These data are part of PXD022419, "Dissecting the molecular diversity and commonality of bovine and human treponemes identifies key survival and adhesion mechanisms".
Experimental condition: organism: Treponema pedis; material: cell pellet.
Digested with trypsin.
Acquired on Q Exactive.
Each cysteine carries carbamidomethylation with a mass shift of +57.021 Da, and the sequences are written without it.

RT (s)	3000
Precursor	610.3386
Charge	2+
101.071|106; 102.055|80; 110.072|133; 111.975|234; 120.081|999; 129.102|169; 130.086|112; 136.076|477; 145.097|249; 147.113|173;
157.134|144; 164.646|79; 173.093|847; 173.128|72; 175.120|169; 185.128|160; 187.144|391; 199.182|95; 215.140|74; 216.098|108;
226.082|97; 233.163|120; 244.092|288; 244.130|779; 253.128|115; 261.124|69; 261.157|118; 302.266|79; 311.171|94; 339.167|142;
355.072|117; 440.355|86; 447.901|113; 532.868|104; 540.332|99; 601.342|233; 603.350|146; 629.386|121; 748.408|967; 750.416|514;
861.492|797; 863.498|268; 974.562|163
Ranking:
  ENLLFLNTGAK 99%
Mods: none | Molecular formula: C55H90N14O17 | Explained intensity: 29% | Neutral mass: 1218.663 Da | Residues whose order the peaks leave open: E1-N2, L6-A10
Peak labels: 120.081 imm(F), 750.416 y7, 244.092 b2, 863.498 y8, 147.113 y1, 129.102 y1-H2O, 603.350 y6, 339.167 b3-H2O, 130.086 y1-NH3, 216.098 a2, 226.082 b2-H2O, 102.055 a1
Likely interfering peptide: TAALIFAANGIR (2+), giving 173.093 b2, 175.120 y1, 244.130 b3, 601.342 y6, 748.408 y7, 861.492 y8